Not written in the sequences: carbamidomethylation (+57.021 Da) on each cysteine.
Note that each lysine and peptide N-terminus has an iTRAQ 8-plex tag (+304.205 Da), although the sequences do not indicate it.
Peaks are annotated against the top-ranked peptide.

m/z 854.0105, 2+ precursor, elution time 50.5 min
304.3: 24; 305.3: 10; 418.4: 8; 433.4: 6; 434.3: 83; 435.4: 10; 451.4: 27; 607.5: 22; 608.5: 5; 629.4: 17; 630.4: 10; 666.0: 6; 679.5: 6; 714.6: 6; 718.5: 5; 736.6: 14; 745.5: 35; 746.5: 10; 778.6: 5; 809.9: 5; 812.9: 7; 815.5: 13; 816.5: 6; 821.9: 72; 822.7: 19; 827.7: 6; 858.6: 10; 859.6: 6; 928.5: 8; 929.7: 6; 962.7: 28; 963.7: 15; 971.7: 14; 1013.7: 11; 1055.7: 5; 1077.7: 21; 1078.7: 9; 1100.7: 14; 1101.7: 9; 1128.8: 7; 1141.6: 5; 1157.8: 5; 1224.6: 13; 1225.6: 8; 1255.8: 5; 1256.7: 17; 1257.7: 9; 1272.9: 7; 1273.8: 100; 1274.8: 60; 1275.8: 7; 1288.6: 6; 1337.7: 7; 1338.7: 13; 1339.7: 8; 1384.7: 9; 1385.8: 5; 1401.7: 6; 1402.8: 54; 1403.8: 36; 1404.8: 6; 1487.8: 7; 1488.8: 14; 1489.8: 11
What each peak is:
451.4 y1 +K
607.5 y3 +GV
736.6 y4 +E
962.7 y6 +II
1077.7 y7 +D
1273.8 y9 +PV
434.3 b1 +E
630.4 b3 +PV
745.5 b4 +D
858.6 b5 +I
971.7 b6 +I
1100.7 b7 +E
1157.8 b8 +G
1256.7 b9 +V
433.4 y1-H2O
718.5 y4-H2O
1255.8 y9-H2O
435.4 b1 M+1
608.5 y3 M+1
746.5 b4 M+1
859.6 b5 M+1
963.7 y6 M+1
1078.7 y7 M+1
1101.7 b7 M+1
1257.7 b9 M+1
1274.8 y9 M+1
Candidate sequences: {"EPVDIIEGVK": "99%"}
Molecular formula: C63[13C]14H131N17[15N]2O23 | Calculated monoisotopic mass: 1706.0076 Da | Precursor mass error: -0.7 ppm | Intensity explained: 54% | Bond coverage: 8 of 9 | Measured neutral mass: 1706.006 Da

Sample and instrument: The sample analysed here came from Rattus rattus. Sample conditions: material: INS-1E insulinoma cells; strain: INS-1E. Peptides were generated by digestion with trypsin. Fragmentation was carried out by CID, with LTQ Orbitrap Velos as the instrument. Expect fragment mass errors of up to 0.5 m/z.